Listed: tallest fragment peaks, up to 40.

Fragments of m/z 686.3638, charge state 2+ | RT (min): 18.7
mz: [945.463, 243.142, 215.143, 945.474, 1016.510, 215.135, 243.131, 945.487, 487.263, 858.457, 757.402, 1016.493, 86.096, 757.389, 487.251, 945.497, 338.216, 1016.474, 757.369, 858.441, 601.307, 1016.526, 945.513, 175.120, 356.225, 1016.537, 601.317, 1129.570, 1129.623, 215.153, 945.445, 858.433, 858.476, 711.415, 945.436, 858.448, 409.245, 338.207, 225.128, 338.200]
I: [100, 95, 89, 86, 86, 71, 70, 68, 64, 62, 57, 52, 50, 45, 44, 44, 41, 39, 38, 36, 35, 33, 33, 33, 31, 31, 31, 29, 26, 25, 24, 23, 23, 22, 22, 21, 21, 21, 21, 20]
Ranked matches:
1) EILASTGVNPNTR [99%]
Modifications: none
Formula: C57H98N18O21
Calculated monoisotopic mass: 1370.7154 Da
Matched intensity: 38%
Bonds covered: 8 of 12
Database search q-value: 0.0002
Protein: Small ribosomal subunit protein uS13 (rpsM, A0ABM9GRA0)
Protein's organism: Streptomyces globisporus
Measured neutral mass: 1370.713 Da
Peaks accounted for: 86.096 (imm. L/I) | 175.120 (y1) | 215.143 (a2) | 243.131 (b2) | 338.207 (b3-H2O) | 356.225 (b3) | 409.245 (b4-H2O) | 487.263 (y4) | 601.307 (y5) | 757.389 (y7) | 858.441 (y8) | 945.474 (y9) | 1016.510 (y10)

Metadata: Sample source (organism): Streptomyces globisporus. Sample conditions: material: mycelium; setting: rhizosphere isolate of wild medicinal plants; medium: ISP-4 broth; time: 3 days growth; extract: intracellular proteins, tryptic digest. Proteins were digested with trypsin. Measured on TripleTOF 5600.